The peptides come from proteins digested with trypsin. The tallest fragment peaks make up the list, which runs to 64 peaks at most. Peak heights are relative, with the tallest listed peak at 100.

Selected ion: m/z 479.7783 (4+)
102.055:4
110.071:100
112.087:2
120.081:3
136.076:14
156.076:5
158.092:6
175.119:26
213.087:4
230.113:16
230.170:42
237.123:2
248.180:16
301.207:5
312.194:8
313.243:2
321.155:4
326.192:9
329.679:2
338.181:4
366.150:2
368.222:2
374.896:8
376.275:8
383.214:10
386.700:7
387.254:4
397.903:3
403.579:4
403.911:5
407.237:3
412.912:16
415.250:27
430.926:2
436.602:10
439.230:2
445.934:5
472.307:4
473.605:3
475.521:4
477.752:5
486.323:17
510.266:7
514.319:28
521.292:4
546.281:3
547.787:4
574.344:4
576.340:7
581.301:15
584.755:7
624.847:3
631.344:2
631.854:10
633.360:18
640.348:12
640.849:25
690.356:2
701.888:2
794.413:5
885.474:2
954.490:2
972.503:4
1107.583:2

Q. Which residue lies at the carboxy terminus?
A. Arginine [R].

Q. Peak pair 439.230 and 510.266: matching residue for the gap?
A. With a residue mass of 71.037, alanine (A) matches the gap of 71.036.

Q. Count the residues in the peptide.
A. Residue count: 13.

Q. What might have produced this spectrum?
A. (tmt)-ANVHNK(tmt)NVAATYR
Confidence: 99%

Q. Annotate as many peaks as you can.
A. 110.071 immonium H; 112.087 immonium R-17; 136.076 immonium Y; 158.092 y1-17; 175.119 y1; 230.170 tag ion; 301.207 b1; 321.155 y2-17; 326.192 b4^2; 338.181 y2; 374.896 b6^3; 383.214 b5^2; 387.254 a2; 412.912 b7^3; 415.250 b2; 439.230 y3; 445.934 b8^3; 472.307 internal NK(tmt); 475.521 prec-17^4; 486.323 a3; 510.266 y4; 514.319 b3; 576.340 y8^2; 581.301 y5; 624.847 y9-17^2; 633.360 y9^2; 701.888 y10^2; 794.413 y7

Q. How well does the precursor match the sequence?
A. The m/z should be 479.7771 in theory, so the error is +2.5 ppm.